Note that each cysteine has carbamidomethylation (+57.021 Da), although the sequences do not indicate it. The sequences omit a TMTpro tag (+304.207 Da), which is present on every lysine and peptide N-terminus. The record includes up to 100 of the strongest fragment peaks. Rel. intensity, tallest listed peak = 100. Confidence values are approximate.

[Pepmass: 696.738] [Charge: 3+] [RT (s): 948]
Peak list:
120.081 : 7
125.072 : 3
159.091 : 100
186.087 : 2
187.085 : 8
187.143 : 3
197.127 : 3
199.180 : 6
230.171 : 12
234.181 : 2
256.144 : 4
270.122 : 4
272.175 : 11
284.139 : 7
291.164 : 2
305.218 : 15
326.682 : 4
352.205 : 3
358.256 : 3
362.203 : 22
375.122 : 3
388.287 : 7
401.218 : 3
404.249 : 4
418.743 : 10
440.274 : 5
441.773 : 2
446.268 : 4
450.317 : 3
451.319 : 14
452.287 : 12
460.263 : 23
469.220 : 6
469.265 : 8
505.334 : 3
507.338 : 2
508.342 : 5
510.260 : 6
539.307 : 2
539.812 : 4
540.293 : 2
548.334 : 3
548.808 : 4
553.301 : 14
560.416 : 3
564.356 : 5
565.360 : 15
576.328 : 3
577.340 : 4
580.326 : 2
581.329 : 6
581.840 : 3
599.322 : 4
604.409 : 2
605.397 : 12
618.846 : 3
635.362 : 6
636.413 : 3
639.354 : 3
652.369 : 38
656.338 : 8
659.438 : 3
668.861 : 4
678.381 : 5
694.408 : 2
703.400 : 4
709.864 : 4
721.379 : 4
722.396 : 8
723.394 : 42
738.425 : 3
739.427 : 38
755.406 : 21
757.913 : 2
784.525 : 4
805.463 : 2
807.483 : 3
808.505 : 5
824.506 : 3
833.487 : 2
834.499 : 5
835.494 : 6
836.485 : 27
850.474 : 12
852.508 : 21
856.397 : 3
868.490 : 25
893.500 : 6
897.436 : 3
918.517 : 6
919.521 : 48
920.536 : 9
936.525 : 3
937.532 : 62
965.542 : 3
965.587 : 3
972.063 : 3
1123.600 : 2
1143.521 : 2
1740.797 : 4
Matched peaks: 120.081 F immonium, 159.091 W immonium, 401.218 int. LTW, 451.319 y1, 452.287 b1, 548.334 y2-NH3, 565.360 y2, 581.329 b2, 635.362 y3-NH3, 652.369 b3, 722.396 y4-NH3, 723.394 b4, 739.427 y4, 834.499 y5-H2O, 835.494 y5-NH3, 836.485 b5, 852.508 y5, 919.521 b6-H2O, 937.532 b6, 965.587 y6, 1123.600 b7
Matches:
- FEAALTWILSSNK, 99%
Theoretical neutral mass: 2087.1912 Da | Organism: Homo sapiens | Observed mass: 2087.192 Da | Order not fixed by the main ion series: none
Likely co-fragmented peptide: MYGVLPWNAFPGK (3+, m/z 696.72): 508.342 y2, 599.322 b2, 605.397 y3, 656.338 b3, 755.406 b4, 868.490 b5, 965.542 b6

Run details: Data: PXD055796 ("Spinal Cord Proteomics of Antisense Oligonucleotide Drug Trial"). Sample organism: Homo sapiens. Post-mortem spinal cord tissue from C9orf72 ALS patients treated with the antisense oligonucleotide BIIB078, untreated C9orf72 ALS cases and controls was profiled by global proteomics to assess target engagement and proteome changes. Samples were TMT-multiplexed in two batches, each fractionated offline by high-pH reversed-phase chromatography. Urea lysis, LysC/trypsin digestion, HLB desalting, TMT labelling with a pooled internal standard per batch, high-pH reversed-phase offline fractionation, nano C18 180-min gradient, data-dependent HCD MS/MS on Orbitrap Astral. Recorded for this sample: run type: fraction series; material: spinal cord tissue; extract: high-pH reversed-phase peptide fraction; fraction: 54. For digestion, trypsin was used. The fragmentation method was HCD, and the measurements were made on Orbitrap Astral.